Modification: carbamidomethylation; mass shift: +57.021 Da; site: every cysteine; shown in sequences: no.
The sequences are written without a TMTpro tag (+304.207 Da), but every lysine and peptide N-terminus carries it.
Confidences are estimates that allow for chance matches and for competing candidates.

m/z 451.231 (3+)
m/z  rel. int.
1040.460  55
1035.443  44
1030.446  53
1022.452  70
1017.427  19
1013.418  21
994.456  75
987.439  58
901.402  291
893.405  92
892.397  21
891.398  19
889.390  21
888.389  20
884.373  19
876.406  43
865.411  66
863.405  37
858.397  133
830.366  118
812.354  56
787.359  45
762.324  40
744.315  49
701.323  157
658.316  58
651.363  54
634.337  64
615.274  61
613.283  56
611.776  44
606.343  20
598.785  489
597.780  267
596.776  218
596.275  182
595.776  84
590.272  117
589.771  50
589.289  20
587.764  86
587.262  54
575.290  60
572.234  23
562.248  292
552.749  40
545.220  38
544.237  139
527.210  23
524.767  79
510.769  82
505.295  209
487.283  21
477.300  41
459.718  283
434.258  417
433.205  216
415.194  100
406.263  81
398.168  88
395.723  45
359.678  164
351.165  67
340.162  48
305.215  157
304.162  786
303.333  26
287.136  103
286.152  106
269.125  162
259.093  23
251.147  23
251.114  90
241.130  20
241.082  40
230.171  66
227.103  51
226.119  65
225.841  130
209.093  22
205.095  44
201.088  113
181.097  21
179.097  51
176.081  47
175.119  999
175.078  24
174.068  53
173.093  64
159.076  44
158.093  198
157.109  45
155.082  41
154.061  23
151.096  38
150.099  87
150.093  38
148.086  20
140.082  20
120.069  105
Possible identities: {"EAEREEER": "near certain, 99%"}
Backbone bonds with an ion: 7 of 7
Precursor neutral mass: 1350.671 Da
Residues whose order the peaks leave open: none
Interpreted peaks:
ion	m/z
y1	175.12
y2	304.16
b1	434.26
y4	562.25
y7-NH3	901.40
y7++	459.72
y3	433.21
b2	505.30
y1-NH3	158.09
y5++	359.68
y5-NH3	701.32
tag ion	305.22
y4-H2O	544.24
y6-NH3	830.37
int(AE)	201.09
y2-H2O	286.15
y2-NH3	287.14
y3-H2O	415.19
a1	406.26
b6++	524.77
y5-NH3++	351.17
b3	634.34
int(AE-CO)	173.09
y1-H2O	157.11
b4++	395.72
a2	477.30
int(EE-H2O)	241.08
y4-NH3	545.22
int(EE)	259.09
b2-H2O	487.28
b7++	589.29
a3	606.34

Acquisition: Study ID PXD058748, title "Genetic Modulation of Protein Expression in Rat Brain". The sample material stems from Rattus norvegicus. Protein cleavage by trypsin. Acquisition: HCD on Orbitrap Fusion.